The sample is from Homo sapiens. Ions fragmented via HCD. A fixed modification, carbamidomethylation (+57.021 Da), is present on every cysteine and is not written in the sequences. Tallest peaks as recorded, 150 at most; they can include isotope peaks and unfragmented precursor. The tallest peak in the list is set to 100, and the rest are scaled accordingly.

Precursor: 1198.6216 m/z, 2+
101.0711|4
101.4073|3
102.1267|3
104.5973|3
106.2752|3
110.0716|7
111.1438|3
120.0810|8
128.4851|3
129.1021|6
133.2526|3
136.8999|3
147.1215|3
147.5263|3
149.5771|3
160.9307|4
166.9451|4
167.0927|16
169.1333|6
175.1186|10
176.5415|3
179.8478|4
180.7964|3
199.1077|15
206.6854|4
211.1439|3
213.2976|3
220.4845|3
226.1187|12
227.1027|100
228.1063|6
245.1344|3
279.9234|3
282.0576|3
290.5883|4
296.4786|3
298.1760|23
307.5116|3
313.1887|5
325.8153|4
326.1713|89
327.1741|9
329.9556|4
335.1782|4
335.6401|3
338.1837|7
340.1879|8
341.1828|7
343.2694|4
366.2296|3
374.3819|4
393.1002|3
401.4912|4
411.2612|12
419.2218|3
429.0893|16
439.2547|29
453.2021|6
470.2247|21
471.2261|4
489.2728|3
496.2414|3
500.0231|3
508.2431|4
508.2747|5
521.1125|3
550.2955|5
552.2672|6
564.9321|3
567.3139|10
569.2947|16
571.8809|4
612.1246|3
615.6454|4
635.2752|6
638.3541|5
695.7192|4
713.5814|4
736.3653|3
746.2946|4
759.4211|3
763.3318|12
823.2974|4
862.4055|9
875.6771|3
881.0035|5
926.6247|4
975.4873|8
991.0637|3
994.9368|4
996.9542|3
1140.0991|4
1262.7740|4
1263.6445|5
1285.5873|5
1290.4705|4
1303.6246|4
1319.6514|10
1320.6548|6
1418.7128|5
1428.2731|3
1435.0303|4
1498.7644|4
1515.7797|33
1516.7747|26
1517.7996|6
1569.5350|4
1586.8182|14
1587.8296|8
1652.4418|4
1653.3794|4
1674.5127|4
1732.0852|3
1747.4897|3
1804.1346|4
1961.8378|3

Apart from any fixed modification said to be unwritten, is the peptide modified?
Yes. Modification(s): carbamylation on the N-terminus.

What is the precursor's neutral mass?
Result 2395.229 Da; calc: (m/z − 1.00728) × 2.

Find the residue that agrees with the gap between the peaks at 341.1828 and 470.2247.
Observed difference: 129.0419. Matching residue: glutamate (E). Residue mass: 129.0426.

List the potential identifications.
- [Carbamyl]-SLPEVLQAPVGSSILVQCHYR | 99%

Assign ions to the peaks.
mz,ion
326.1713,internal PEV
1515.7797,y13
439.2547,internal LPEV
1516.7747,y13 M+1
470.2247,b4
569.2947,b5
1586.8182,y14
763.3318,y5
226.1187,b2-18
1319.6514,y11
567.3139,internal PEVLQ
175.1186,y1
327.1741,internal PEV M+1
862.4055,y6
340.1879,internal LPE
975.4873,y7
1587.8296,y14 M+1
338.1837,y2
341.1828,b3
110.0716,immonium H
635.2752,y4
1320.6548,y11 M+1
638.3541,internal PEVLQA
1418.7128,y12
313.1887,a3
471.2261,b4 M+1
1498.7644,y13-17
101.0711,immonium Q

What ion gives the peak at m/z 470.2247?
The annotation at m/z 470.2247 is b4, which stands for the first 4 residues (SLPE), charge 1+.

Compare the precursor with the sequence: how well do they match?
Using the theoretical m/z of 1198.6232, one obtains an error of -1.3 ppm.

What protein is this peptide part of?
Trem-like transcript 1 protein (TREML1, Q86YW5), residues 21 to 41.

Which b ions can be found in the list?
b3, b4 and b5.